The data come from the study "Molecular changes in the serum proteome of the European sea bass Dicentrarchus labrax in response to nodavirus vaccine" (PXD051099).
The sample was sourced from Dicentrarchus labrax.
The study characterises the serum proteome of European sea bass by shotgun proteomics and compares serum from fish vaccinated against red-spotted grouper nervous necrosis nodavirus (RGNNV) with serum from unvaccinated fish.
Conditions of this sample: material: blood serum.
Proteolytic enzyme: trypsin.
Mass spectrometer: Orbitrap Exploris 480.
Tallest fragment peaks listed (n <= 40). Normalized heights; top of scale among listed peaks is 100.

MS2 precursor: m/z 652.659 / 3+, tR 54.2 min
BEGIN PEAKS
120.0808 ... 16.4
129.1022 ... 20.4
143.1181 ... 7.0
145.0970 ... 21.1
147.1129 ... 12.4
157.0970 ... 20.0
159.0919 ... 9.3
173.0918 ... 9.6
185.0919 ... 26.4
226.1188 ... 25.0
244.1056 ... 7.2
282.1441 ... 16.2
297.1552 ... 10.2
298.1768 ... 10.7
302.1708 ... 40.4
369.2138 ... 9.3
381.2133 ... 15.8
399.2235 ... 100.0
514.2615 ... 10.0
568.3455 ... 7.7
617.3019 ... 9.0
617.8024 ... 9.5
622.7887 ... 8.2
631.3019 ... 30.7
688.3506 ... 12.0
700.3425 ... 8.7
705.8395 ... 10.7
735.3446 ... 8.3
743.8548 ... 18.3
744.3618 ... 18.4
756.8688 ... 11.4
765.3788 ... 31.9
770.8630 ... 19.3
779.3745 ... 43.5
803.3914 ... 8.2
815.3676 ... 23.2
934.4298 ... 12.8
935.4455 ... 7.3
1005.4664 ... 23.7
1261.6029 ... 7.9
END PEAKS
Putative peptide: VREEWDKGNFPQAPPSV, probability 90%
Calculated monoisotopic mass: 1954.9537 Da | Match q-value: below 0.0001 | Protein match: Vitamin K-dependent protein C (proca, A0A8P4KGN8) | Location: 426-442 | Order not fixed by the main ion series: V1-E4, K7-F10, P11-Q12, P15-V17
Identified fragments:
120.0808	b2-NH3^2
157.0970	int PS-CO
159.0919	immonium W
185.0919	int PS
226.1188	int PQ
282.1441	int PPS
297.1552	int PQA
302.1708	y3
381.2133	y4-H2O
399.2235	y4
514.2615	b4
622.7887	b10-NH3^2
631.3019	b10^2
700.3425	b5
735.3446	b12-NH3^2
743.8548	b12^2
744.3618	b12^2 isotope
770.8630	b13-NH3^2
779.3745	b13^2
815.3676	b6
1261.6029	b10